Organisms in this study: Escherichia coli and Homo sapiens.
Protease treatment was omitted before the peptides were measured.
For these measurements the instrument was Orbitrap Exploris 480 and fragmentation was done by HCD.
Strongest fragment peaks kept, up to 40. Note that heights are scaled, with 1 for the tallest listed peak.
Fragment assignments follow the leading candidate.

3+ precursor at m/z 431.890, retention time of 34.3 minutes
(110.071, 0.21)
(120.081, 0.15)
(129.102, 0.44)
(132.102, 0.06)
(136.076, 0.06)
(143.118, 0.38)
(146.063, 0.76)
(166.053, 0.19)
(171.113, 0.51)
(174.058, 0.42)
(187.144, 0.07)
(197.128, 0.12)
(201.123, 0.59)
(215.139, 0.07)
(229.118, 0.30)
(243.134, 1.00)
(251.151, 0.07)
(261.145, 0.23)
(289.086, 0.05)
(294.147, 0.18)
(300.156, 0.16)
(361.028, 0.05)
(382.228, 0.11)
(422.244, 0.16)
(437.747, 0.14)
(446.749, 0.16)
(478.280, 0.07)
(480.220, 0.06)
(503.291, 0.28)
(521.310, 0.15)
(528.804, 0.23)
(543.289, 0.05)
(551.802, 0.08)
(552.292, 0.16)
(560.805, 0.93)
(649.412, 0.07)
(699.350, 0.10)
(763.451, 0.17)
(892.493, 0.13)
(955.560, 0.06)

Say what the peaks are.
  243.134 internal LE
  560.805 y9²⁺
  146.063 a1
  201.123 internal DL-CO
  174.058 b1
  229.118 internal DL
  503.291 y8²⁺
  528.804 y9-CH4SO²⁺
  166.053 y1
  294.147 y2
  763.451 y6
  552.292 y9-NH3²⁺
  446.749 y7²⁺
  422.244 y3
  521.310 y4
  437.747 y7-H2O²⁺
  892.493 y7
  382.228 y6²⁺
  551.802 y9-H2O²⁺
  649.412 y5
  215.139 internal LE-CO
  289.086 b2

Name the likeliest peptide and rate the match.
(+42.01)-MDLENKVKKM(+15.99) [0.99]

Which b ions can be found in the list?
b1 and b2.